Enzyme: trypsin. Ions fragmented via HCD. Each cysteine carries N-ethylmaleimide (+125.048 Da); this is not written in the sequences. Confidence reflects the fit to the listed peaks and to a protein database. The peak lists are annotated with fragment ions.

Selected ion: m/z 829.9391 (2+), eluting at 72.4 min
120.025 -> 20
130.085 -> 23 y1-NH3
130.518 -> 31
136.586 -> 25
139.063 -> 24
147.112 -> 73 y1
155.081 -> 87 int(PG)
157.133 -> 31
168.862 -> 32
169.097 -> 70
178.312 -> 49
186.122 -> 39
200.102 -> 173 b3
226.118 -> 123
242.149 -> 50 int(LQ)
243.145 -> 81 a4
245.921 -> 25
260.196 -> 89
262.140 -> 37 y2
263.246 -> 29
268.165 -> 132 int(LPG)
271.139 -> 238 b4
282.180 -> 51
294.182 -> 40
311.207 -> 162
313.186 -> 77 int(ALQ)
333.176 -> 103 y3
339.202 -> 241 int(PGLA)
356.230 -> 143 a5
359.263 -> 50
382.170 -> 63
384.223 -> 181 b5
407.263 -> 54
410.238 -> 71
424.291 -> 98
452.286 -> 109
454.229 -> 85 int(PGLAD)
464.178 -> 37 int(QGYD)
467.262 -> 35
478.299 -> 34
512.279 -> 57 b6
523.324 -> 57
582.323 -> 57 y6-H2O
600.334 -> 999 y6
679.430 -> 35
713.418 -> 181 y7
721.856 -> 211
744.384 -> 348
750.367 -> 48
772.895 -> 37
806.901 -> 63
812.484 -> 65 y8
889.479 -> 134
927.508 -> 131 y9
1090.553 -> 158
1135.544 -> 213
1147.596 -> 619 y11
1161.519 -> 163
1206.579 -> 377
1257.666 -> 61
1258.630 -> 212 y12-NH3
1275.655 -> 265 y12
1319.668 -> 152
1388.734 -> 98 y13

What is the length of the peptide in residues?
17 amino acid residues.

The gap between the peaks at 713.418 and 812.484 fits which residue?
The step is 99.066; valine (V) has residue mass 99.068 and matches it.

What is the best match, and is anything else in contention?
GAAALQGYDVLPGLADK - high

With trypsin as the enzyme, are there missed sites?
None.

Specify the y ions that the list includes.
y1, y2, y3, y6, y7, y8, y9, y11, y12 and y13.

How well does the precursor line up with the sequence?
m/z calculated: 829.9410. Resulting error: -2.3 ppm.

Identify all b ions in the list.
b3, b4, b5 and b6.